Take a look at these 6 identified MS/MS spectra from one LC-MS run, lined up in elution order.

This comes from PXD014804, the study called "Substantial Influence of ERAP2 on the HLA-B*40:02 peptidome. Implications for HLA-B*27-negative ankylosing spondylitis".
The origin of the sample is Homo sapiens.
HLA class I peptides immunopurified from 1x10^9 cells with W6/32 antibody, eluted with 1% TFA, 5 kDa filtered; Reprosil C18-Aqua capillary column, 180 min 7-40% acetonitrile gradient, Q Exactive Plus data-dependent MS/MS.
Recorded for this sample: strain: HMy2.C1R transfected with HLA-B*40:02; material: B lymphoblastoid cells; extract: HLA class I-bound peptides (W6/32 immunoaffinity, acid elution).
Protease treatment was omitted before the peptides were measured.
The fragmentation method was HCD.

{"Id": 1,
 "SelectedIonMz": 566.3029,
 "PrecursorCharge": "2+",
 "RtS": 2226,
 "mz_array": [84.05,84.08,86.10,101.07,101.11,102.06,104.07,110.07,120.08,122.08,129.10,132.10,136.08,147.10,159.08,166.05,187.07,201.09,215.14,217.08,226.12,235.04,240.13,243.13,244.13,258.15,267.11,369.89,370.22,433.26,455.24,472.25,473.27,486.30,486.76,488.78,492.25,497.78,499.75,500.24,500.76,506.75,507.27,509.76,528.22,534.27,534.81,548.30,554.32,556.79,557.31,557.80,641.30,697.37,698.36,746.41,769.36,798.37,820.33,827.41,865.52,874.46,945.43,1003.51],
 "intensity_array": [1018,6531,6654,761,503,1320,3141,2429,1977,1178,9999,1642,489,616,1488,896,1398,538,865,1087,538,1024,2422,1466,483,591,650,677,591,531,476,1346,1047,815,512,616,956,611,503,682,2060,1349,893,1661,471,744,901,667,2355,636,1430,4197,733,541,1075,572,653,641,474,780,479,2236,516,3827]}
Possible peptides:
1. KEQERISEL (99%)
Intensity explained: 39%
Protein: Centromere protein F (CENPF, P49454)
Residues: 2403-2411
Taxon: Homo sapiens
Assigned peaks:
  84.05 imm E-H2O
  84.08 imm K-NH3
  86.10 imm L/I
  101.07 imm Q
  101.11 a1
  102.06 imm E
  132.10 y1
  240.13 b2-H2O
  243.13 y2-H2O
  258.15 b2
  500.76 b8^2+
  557.80 precursor-NH3^2+
  746.41 y6
  874.46 y7
  1003.51 y8

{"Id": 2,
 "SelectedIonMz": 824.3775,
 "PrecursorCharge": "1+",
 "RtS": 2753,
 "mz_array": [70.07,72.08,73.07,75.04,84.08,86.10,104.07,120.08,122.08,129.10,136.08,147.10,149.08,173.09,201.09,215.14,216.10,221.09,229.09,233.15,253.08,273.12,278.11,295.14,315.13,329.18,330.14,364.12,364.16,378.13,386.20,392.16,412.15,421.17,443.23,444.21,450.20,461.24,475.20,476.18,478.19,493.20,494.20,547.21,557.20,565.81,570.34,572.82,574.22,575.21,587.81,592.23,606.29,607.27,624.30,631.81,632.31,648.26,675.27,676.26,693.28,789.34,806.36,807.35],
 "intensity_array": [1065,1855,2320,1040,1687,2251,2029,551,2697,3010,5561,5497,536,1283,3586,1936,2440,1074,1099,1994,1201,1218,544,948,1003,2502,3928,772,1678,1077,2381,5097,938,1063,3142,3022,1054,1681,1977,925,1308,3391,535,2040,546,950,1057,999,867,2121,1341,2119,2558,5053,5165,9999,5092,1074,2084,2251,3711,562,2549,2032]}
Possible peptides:
1. AEYGGNTL (99%)
Intensity explained: 54%
Protein: Probable E3 ubiquitin-protein ligase HECTD4 (HECTD4, Q9Y4D8)
Residues: 692-699
Taxon: Homo sapiens
Assigned peaks:
  86.10 imm L/I
  136.08 imm Y
  173.09 a2
  201.09 b2
  215.14 y2-H2O
  216.10 int(NT)
  221.09 int(YG)
  229.09 int(GGN)
  233.15 y2
  273.12 int(GNT)
  278.11 int(YGG)
  329.18 y3-H2O
  386.20 y4-H2O
  392.16 int(YGGN)
  421.17 b4
  443.23 y5-H2O
  444.21 y5-NH3
  450.20 a5
  461.24 y5
  478.19 b5
  574.22 b6-H2O
  575.21 b6-NH3
  592.23 b6
  606.29 y6-H2O
  607.27 y6-NH3
  624.30 y6
  675.27 b7-H2O
  676.26 b7-NH3
  693.28 b7
  806.36 precursor-H2O
  807.35 precursor-NH3

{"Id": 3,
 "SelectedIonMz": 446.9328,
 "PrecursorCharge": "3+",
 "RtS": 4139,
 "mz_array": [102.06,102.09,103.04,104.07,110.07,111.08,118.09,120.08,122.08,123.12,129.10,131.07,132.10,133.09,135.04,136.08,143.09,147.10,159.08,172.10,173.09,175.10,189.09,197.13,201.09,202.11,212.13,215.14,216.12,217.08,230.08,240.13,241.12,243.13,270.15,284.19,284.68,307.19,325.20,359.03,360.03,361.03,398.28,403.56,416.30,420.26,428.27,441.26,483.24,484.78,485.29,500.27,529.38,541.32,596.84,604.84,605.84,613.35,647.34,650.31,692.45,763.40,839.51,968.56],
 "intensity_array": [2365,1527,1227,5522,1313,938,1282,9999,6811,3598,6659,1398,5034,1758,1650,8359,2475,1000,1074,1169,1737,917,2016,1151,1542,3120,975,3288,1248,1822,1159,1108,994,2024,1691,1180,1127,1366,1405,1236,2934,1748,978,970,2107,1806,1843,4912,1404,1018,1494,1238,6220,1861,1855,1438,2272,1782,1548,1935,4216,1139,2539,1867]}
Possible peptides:
1. KELEFYLRKI (99%)
Intensity explained: 46%
Protein: Small ribosomal subunit protein eS8 (RPS8, P62241)
Residues: 193-202
Taxon: Homo sapiens
Assigned peaks:
  102.06 imm E
  120.08 imm F
  132.10 y1
  136.08 imm Y
  215.14 int(EL-CO)
  240.13 b2-H2O
  241.12 b2-NH3
  243.13 int(EL)
  416.30 y3
  420.26 y6^2+
  441.26 precursor-NH3^3+
  483.24 b4-NH3
  484.78 y7^2+
  500.27 b4
  529.38 y4
  541.32 y8^2+
  596.84 y9-H2O^2+
  605.84 y9^2+
  647.34 b5
  692.45 y5
  839.51 y6
  968.56 y7

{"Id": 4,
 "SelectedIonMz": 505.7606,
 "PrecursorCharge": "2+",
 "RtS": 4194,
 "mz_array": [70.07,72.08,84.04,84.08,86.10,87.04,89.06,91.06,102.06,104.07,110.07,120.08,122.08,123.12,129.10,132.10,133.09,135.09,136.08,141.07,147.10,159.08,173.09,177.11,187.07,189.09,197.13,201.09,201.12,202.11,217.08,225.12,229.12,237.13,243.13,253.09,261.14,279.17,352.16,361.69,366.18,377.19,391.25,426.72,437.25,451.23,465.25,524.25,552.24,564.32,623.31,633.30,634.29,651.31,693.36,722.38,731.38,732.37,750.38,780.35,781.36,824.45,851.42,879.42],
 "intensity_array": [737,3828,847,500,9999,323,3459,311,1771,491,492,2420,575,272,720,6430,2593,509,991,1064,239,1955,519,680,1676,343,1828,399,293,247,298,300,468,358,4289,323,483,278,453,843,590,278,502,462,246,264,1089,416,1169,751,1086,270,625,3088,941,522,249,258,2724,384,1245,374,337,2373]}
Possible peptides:
1. GELDHVVEI (99%)
Intensity explained: 66%
Protein: Cell division cycle-associated protein 4 (CDCA4, Q9BXL8)
Residues: 229-237
Taxon: Homo sapiens
Assigned peaks:
  72.08 imm V
  84.04 imm E-H2O
  86.10 imm L/I
  102.06 imm E
  110.07 imm H
  132.10 y1
  159.08 a2
  187.07 b2
  201.12 int(LD-CO)
  229.12 int(LD)
  237.13 int(HV)
  243.13 y2-H2O
  253.09 int(DH)
  261.14 y2
  352.16 int(DHV)
  366.18 int(LDH)
  451.23 int(DHVV)
  465.25 int(LDHV)
  524.25 a5
  552.24 b5
  623.31 a6
  633.30 b6-H2O
  651.31 b6
  693.36 y6-H2O
  722.38 a7
  732.37 b7-H2O
  750.38 b7
  824.45 y7
  851.42 a8
  879.42 b8

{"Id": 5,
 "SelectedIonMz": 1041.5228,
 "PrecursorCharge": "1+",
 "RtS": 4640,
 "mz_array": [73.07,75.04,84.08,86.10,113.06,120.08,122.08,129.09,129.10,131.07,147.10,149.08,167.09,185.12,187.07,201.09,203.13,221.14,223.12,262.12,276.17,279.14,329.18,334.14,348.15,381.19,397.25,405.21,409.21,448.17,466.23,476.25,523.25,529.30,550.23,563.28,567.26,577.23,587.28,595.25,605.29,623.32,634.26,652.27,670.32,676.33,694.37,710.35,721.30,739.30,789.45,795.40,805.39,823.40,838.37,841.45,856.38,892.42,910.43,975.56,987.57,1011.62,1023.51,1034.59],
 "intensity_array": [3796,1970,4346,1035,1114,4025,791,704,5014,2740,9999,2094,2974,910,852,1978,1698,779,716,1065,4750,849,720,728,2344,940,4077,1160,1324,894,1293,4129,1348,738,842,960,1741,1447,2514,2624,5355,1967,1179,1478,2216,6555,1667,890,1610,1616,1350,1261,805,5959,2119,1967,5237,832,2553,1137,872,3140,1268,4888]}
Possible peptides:
1. AEFKEAFSL (99%)
Intensity explained: 36%
Protein: Calmodulin-1 (CALM1, P0DP23)
Residues: 11-19
Taxon: Homo sapiens
Assigned peaks:
  84.08 imm K-NH3
  86.10 imm L/I
  120.08 imm F
  201.09 b2
  329.18 int(KEA)
  348.15 b3
  405.21 int(EFK)
  476.25 b4
  587.28 b5-H2O
  605.29 b5
  676.33 b6
  694.37 y6
  795.40 a7
  805.39 b7-H2O
  823.40 b7
  841.45 y7
  892.42 b8-H2O
  910.43 b8
  1023.51 precursor-H2O

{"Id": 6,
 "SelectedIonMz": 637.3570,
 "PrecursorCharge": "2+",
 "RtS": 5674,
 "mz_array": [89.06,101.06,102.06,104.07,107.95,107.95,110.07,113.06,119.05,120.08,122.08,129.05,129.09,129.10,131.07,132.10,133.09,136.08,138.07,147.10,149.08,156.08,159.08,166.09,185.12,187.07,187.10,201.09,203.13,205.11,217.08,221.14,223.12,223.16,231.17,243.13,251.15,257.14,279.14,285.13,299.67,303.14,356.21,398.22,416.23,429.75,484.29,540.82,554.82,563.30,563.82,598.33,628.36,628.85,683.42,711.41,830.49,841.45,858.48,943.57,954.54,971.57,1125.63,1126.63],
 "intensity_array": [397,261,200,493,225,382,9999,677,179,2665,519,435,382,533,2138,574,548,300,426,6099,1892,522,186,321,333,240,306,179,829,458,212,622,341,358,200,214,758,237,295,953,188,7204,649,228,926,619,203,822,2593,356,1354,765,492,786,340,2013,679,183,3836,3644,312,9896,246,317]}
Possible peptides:
1. REVVNLFLHF (99%)
Intensity explained: 68%
Protein: BTB/POZ domain-containing protein 1 (BTBD1, Q9H0C5)
Residues: 298-307
Taxon: Homo sapiens
Assigned peaks:
  102.06 imm E
  110.07 imm H
  120.08 imm F
  166.09 y1
  223.16 int(LH-CO)
  251.15 int(LH)
  285.13 y2-H2O
  299.67 b5^2+
  303.14 y2
  356.21 b6^2+
  398.22 y3-H2O
  416.23 y3
  429.75 b7^2+
  484.29 b4
  554.82 b9^2+
  563.30 y4
  598.33 b5
  628.36 precursor-H2O^2+
  628.85 precursor-NH3^2+
  683.42 a6
  711.41 b6
  830.49 a7
  841.45 b7-NH3
  858.48 b7
  943.57 a8
  954.54 b8-NH3
  971.57 b8